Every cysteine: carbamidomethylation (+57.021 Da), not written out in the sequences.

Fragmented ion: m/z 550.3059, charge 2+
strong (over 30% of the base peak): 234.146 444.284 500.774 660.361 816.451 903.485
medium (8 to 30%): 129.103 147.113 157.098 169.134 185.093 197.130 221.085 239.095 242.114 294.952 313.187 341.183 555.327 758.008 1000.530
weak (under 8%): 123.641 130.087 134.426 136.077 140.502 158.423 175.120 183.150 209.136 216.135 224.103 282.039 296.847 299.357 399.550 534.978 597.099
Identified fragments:
147.113 → y1
234.146 → y2
444.284 → y4
660.361 → y6
816.451 → y8
903.485 → y9
1000.530 → y10
500.774 → y10 2+
197.130 → b2
341.183 → b4
129.103 → y1-H2O
130.087 → y1-NH3
216.135 → y2-H2O
169.134 → a2
313.187 → a4
157.098 → internal GV
185.093 → internal PS
224.103 → internal PSG-H2O
242.114 → internal PSG
Candidates, best first:
  VPSGVSEPISK	0.99
PTMs: none; Theoretical neutral mass: 1098.5921 Da; Mass error: +4.7 ppm; Matched intensity: 82%; Backbone bonds with an ion: 8 of 10; Protein match: Synaptotagmin-16 (SYT16, Q17RD7); Location: 340-350; Taxon: Homo sapiens; Observed mass: 1098.597 Da; Order not fixed by the main ion series: S6-E7, P8-I9

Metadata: Organism(s): Homo sapiens. Fragmented using HCD.